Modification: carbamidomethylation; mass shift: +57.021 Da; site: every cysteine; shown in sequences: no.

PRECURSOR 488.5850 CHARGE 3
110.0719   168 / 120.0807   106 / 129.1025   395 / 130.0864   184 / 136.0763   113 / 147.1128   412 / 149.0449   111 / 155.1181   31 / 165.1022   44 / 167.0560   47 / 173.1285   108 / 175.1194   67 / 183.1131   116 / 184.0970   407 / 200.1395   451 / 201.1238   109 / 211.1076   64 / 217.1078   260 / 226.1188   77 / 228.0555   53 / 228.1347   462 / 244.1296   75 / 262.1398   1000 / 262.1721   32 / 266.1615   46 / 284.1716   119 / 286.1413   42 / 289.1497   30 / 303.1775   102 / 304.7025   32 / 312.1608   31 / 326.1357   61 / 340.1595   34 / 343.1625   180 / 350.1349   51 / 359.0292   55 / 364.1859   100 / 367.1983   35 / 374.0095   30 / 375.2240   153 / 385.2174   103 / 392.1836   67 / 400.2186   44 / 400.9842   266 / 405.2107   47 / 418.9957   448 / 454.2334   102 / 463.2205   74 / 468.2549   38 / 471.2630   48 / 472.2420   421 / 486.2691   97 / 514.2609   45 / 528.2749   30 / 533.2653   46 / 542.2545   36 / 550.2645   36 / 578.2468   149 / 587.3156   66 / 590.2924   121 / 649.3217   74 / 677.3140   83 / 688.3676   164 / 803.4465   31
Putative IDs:
1. K[+100.0160]YADVVTTTTHK, high, 90%
Modifications: succinylation on K1
Calculated monoisotopic mass: 1462.7304 Da
Intensity explained: 32%
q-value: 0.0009
Species: Mus musculus
Interpreted peaks: Imm-H = 110.0719, y(1)-H2O = 129.1025, y(1)-NH3 = 130.0864, Imm-Y = 136.0763, y(1) = 147.1128, a(1) = 201.1238, y(2)-H2O = 266.1615, y(2) = 284.1716, internal-ADV = 286.1413, internal-TTH = 340.1595, internal-YAD = 350.1349, a(2) = 364.1859, y(3) = 385.2174, b(2) = 392.1836, b(3) = 463.2205, y(4)-H2O = 468.2549, y(4) = 486.2691, y(10)-NH3(2+) = 528.2749, b(4) = 578.2468, y(5) = 587.3156, a(5) = 649.3217, b(5) = 677.3140, y(6) = 688.3676

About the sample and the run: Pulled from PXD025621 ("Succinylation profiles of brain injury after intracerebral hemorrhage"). Organism: Mus musculus. Conditions of this sample: strain: C57BL/6; material: brain tissue; treatment: sham (saline injection); time: 3 days after surgery; extract: succinyllysine-enriched peptides. The protein sample was treated with trypsin for digestion. These are HCD spectra acquired on Q Exactive HF.